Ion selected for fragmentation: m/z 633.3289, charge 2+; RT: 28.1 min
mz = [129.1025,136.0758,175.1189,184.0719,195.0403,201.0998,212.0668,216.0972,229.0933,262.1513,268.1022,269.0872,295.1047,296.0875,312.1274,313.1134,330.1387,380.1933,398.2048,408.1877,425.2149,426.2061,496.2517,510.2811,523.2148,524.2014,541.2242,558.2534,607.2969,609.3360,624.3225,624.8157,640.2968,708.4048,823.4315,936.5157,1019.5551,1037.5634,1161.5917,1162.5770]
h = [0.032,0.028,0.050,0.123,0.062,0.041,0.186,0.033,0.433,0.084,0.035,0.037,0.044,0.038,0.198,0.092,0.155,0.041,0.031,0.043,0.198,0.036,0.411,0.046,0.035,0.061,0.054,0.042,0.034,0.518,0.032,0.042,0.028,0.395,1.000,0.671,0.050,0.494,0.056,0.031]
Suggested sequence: NNTLDVIAYSR - very strong, 99%
Modified residues: none | Molecular formula: C54H88N16O19 | Calculated monoisotopic mass: 1264.6412 Da | Precursor mass error: +1.6 ppm | Explained intensity: 88% | Backbone bonds with an ion: 9 of 10 | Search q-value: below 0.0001 | From protein: Aminotransferase (Celly_0582, F0RAM4) | Organism: Cellulophaga lytica | Neutral mass: 1264.643 Da
Fragment matches: immonium Y = 136.0758 | y1+ = 175.1189 | a2+ = 201.0998 | b2-NH3+ = 212.0668 | int(NT) = 216.0972 | b2+ = 229.0933 | y2+ = 262.1513 | b3-H2O+ = 312.1274 | b3-NH3+ = 313.1134 | b3+ = 330.1387 | y3-NH3+ = 408.1877 | y3+ = 425.2149 | y4+ = 496.2517 | y9-H2O++ = 510.2811 | b5-NH3+ = 541.2242 | b5+ = 558.2534 | y5+ = 609.3360 | precursor-H2O++ = 624.3225 | precursor-NH3++ = 624.8157 | b6-NH3+ = 640.2968 | y6+ = 708.4048 | y7+ = 823.4315 | y8+ = 936.5157 | y9-H2O+ = 1019.5551 | y9+ = 1037.5634

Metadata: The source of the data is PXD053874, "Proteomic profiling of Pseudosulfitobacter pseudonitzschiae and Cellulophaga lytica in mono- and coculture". The study covers Cellulophaga lytica and Pseudosulfitobacter pseudonitzschiae. Protease used: trypsin. The measurements used Orbitrap Exploris 480 as the mass spectrometer and HCD for fragmentation.